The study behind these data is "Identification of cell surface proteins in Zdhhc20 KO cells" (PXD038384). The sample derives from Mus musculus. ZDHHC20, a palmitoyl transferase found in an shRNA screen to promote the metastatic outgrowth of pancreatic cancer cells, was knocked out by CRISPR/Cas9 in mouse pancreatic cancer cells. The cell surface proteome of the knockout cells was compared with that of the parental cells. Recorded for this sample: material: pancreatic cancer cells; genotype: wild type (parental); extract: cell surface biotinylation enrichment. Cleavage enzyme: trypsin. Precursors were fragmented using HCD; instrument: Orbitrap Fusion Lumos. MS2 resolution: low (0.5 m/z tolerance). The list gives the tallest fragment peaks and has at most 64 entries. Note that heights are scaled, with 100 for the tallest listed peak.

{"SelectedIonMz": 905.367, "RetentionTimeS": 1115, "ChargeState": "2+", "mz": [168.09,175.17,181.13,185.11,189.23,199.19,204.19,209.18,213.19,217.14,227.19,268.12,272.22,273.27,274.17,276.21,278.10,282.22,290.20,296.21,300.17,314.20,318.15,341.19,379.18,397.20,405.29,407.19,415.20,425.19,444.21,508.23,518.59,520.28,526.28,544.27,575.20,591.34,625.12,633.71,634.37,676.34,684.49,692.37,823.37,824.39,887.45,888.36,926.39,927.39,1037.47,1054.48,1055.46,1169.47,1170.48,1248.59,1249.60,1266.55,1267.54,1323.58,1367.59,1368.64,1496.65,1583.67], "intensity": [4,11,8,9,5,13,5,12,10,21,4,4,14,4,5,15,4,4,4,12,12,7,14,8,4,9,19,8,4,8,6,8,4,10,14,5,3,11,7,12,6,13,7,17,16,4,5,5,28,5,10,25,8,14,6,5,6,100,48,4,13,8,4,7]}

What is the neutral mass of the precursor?
1808.719 Da, which is the difference m/z − 1.00728 multiplied by 2.

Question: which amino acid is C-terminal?
That is arginine (R).

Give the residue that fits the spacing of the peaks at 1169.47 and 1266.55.
The residue mass of proline (P) is 97.05, which matches the gap of 97.08.

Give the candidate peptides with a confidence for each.
EPSETPDQCMTADETR
Reliability: very strong, 99%

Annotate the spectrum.
ion	m/z
y1	175.17
y2	276.21
y3	405.29
y4	520.28
y5	591.34
y6	692.37
y7	823.37
y8	926.39
y9	1054.48
y10	1169.47
y11	1266.55
y11(2+)	633.71
y12	1367.59
y12(2+)	684.49
y13	1496.65
y14	1583.67
b2	227.19
b3	314.20
b5	544.27
y9-NH3	1037.47
y11-H2O	1248.59
y11-NH3	1249.60
b2-H2O	209.18
b3-H2O	296.21
b4-H2O	425.19
b5-H2O	526.28
a2	199.19
a4	415.20
y7 13C	824.39
y8 13C	927.39
y9 13C	1055.46
y10 13C	1170.48
y11 13C	1267.54
y12 13C	1368.64

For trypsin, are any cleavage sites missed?
No, none.

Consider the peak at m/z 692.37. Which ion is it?
The identity of the m/z 692.37 peak is y6: the last 6 residues (TADETR), charge 1+.